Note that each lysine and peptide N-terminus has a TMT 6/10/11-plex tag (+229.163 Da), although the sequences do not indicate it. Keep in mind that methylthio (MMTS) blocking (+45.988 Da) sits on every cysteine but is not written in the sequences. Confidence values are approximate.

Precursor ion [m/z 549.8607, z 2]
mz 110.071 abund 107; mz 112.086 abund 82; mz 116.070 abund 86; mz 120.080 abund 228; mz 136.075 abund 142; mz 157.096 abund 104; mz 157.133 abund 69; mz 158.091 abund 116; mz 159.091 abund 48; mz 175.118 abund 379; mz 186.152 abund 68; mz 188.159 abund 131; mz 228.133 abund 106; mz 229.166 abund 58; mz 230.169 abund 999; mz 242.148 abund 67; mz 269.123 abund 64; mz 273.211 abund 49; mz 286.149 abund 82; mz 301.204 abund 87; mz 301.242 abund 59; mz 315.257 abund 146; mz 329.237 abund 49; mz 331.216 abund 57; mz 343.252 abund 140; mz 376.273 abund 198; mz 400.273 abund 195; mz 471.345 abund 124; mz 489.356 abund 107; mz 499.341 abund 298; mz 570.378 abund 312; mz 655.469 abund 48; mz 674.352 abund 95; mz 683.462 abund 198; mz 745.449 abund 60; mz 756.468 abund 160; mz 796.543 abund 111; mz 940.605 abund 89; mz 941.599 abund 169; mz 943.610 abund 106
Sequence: IGVAILQR
Assignment confidence: 99%
Molecular formula: C47[13C]4H92N13[15N]O12; Calculated monoisotopic mass: 1097.7124 Da; Mass error: -5.0 ppm; Explained intensity: 60%; Observed mass: 1097.707 Da; Residues whose order the peaks leave open: none
What each peak is:
mz 110.071 abund 107 = ?; mz 112.086 abund 82 = imm R-NH3; mz 116.070 abund 86 = ?; mz 120.080 abund 228 = ?; mz 136.075 abund 142 = ?; mz 157.096 abund 104 = ?; mz 157.133 abund 69 = ?; mz 158.091 abund 116 = y1-NH3; mz 159.091 abund 48 = ?; mz 175.118 abund 379 = y1; mz 186.152 abund 68 = ?; mz 188.159 abund 131 = ?; mz 228.133 abund 106 = int. GVA; mz 229.166 abund 58 = ?; mz 230.169 abund 999 = tag ion; mz 242.148 abund 67 = ?; mz 269.123 abund 64 = ?; mz 273.211 abund 49 = ?; mz 286.149 abund 82 = y2-NH3; mz 301.204 abund 87 = ?; mz 301.242 abund 59 = ?; mz 315.257 abund 146 = a1; mz 329.237 abund 49 = ?; mz 331.216 abund 57 = ?; mz 343.252 abund 140 = b1; mz 376.273 abund 198 = ?; mz 400.273 abund 195 = b2; mz 471.345 abund 124 = a3; mz 489.356 abund 107 = ?; mz 499.341 abund 298 = b3; mz 570.378 abund 312 = b4; mz 655.469 abund 48 = a5; mz 674.352 abund 95 = ?; mz 683.462 abund 198 = b5; mz 745.449 abund 60 = ?; mz 756.468 abund 160 = y7; mz 796.543 abund 111 = b6; mz 940.605 abund 89 = ?; mz 941.599 abund 169 = ?; mz 943.610 abund 106 = ?

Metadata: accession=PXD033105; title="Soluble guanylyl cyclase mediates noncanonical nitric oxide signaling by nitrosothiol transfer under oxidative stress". Species in the dataset: Mus musculus and Rattus norvegicus. Protease for the digest: trypsin. Data were collected on Q Exactive HF.